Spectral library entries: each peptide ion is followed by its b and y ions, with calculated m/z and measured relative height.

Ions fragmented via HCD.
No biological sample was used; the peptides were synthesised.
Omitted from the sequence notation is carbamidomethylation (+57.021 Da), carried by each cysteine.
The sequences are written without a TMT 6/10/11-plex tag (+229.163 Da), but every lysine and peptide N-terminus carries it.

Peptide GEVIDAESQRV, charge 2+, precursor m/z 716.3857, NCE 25
[274.187, 4] y2
[287.192, 4] b1
[416.234, 18] b2
[489.278, 30] y4
[515.303, 10] b3
[628.387, 9] b4
[657.846, 25] b10(2+)
[689.358, 95] y6
[743.414, 100] b5
[804.385, 6] y7
[917.469, 6] y8
[943.493, 17] b7
[1016.537, 6] y9
[1030.525, 3] b8

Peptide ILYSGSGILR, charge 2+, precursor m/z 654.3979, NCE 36
[175.119, 96] y1
[288.203, 12] y2
[343.254, 52] b1
[345.201, 4] y7(2+)
[456.338, 34] b2
[458.309, 13] y4
[602.362, 11] y6
[619.402, 20] b3
[689.394, 26] y7
[706.434, 11] b4
[763.455, 10] b5
[850.487, 11] b6
[852.457, 45] y8
[907.509, 78] b7
[965.541, 100] y9
[1020.593, 43] b8

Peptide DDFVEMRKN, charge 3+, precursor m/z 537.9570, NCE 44
[133.061, 8] y1
[323.714, 1] y3(2+)
[345.197, 70] b1
[389.234, 19] y4(2+)
[460.224, 100] b2
[490.319, 14] y2
[561.776, 4] b7(2+)
[576.823, 8] y7(2+)
[607.292, 49] b3
[634.337, 4] y8(2+)
[706.361, 16] b4
[835.404, 14] b5
[906.503, 2] y5
[966.444, 2] b6

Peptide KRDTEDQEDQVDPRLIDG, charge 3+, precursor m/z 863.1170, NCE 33
[429.782, 6] b3(2+)
[544.827, 3] b5(2+)
[602.340, 28] b6(2+)
[666.370, 2] b7(2+)
[670.388, 100] y6
[730.891, 4] b8(2+)
[788.404, 26] b9(2+)
[852.434, 7] b10(2+)
[858.556, 3] b3
[901.968, 4] b11(2+)
[959.481, 63] b12(2+)
[1012.542, 1] y9
[1203.673, 2] b6
[1384.670, 1] y12